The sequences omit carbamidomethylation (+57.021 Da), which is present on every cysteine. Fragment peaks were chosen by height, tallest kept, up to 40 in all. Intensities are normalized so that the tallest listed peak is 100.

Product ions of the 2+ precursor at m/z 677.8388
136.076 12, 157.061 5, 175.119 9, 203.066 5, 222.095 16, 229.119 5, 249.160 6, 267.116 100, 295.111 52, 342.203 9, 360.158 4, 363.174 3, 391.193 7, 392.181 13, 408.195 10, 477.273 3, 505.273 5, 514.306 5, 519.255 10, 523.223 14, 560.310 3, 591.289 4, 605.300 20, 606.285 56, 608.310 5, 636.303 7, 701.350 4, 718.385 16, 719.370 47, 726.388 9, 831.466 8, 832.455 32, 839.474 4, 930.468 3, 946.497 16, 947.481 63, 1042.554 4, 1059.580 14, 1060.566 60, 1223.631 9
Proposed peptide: MYLDLLSQSQ[Deamidated]R, probability 95%
Modified residues: deamidation on Q10
Source protein: Regulator of G-protein signaling 8 (RGS8, P57771)
Protein's organism: Homo sapiens
Observed mass: 1353.663 Da
Residues whose order the peaks leave open: S9-Q10
Ion assignments: {"imm Y": 136.076, "y1": 175.119, "LD internal": 229.119, "a2": 267.116, "b2": 295.111, "LDL internal": 342.203, "y3": 391.193, "YLD internal": 392.181, "b3": 408.195, "y4": 519.255, "b4": 523.223, "y5": 606.285, "a5": 608.310, "b5": 636.303, "y6": 719.370, "y7": 832.455, "y8": 947.481, "y9-H2O": 1042.554, "y9": 1060.566, "y10": 1223.631}

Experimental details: Sample organism: Homo sapiens. Proteolytic enzyme: trypsin. Precursors were fragmented using HCD.